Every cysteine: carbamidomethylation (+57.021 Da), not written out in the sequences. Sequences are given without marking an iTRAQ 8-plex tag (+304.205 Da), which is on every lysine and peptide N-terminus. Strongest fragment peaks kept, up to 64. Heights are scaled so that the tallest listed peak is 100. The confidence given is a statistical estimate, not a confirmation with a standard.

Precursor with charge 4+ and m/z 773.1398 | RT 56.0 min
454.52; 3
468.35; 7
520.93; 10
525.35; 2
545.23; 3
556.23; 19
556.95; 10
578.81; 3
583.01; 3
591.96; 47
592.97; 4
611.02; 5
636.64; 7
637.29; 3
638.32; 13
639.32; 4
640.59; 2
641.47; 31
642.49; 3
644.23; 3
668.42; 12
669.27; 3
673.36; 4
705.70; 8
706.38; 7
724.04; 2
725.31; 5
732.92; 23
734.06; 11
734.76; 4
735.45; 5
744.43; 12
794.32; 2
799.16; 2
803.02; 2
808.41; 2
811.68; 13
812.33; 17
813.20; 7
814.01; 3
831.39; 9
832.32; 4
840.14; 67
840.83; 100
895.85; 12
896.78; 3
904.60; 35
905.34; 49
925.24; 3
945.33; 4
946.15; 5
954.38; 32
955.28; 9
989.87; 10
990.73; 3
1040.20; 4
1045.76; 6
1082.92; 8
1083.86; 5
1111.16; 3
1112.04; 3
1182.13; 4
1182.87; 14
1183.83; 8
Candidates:
- YGISSLDAAVEGASEDM(ox)SVVDAASLRR [99%]
Mods: oxidation on M17; Calculated mass: 3088.5290 Da; Precursor error: +0.4 ppm; Explained intensity: 58%; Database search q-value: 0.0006; Neutral mass: 3088.530 Da; Order not shown by the fragments: S5-L6, A13-S14, D16-D21, A22-R27
Ions assigned: 673.36 is y6, 668.42 is y12(2+), 732.92 is y13(2+), 811.68 is y15(2+), 840.83 is y16(2+), 905.34 is y17(2+), 954.38 is y18(2+), 989.87 is y19(2+), 1082.92 is y21(2+), 468.35 is b1, 525.35 is b2, 638.32 is b3, 725.31 is b4, 520.93 is b7(2+), 556.23 is b8(2+), 591.96 is b9(2+), 641.47 is b10(2+), 831.39 is y16-18(2+), 895.85 is y17-18(2+), 1182.87 is y23(2+) or b9, 639.32 is b3 isotope

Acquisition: The specimen is from Rattus rattus. Experimental condition: material: INS-1E insulinoma cells; strain: INS-1E. The protein sample was treated with trypsin for digestion. Instrument used: LTQ Orbitrap Velos. Fragmentation used: CID. Fragment m/z values are accurate only to about 0.5.